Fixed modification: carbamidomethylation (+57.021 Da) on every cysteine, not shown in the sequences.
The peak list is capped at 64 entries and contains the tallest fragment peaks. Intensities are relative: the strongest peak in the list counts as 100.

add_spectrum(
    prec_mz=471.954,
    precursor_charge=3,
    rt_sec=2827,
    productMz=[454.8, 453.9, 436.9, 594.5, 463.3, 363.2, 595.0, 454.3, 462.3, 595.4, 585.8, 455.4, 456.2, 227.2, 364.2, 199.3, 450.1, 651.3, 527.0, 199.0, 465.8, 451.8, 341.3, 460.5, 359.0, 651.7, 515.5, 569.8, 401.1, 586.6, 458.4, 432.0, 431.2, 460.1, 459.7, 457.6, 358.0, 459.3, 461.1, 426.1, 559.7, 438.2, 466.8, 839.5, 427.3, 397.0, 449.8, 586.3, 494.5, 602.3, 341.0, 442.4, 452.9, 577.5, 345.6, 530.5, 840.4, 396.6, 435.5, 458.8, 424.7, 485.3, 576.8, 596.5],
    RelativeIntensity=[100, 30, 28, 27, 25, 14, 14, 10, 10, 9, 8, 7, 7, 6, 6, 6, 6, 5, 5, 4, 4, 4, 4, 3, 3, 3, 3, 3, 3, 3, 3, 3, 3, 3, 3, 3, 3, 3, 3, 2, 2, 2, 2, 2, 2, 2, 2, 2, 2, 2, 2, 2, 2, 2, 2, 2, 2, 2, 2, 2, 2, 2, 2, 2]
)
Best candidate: ILQQLDKLVSTR
Estimated probability: 0.99
Theoretical neutral mass: 1412.8351 Da
Intensity explained: 15%
Cleavages seen: 4 of 11
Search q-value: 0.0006
Measured neutral mass: 1412.840 Da
Order taken from the database: Q3-K7, S10-R12
Assigned peaks:
y10^2+ 594.5
y3 363.2
y4 462.3
y10-H2O^2+ or y10-NH3^2+ 585.8
b2 227.2
b7 839.5

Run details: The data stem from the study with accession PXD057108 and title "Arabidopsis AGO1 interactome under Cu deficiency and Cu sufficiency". The sample was prepared from Arabidopsis thaliana. The study searches for proteins interacting with ARGONAUTE 1 (AGO1) in Arabidopsis seedlings grown under copper deficiency or copper sufficiency. Twin-Strep-tagged AGO1 complexes from independent transgenic lines were affinity purified and identified by tandem MS, with a TST-GFP line as a control for nonspecific binding. Conditions of this sample: strain: Col-0; material: seedlings; time: 12 days growth; extract: Strep-Tactin affinity purification of TST-AGO1 complexes. Digestion: trypsin. Instrument = Orbitrap Fusion; fragmentation = CID. Fragment masses are of low resolution, good to about 0.5 m/z.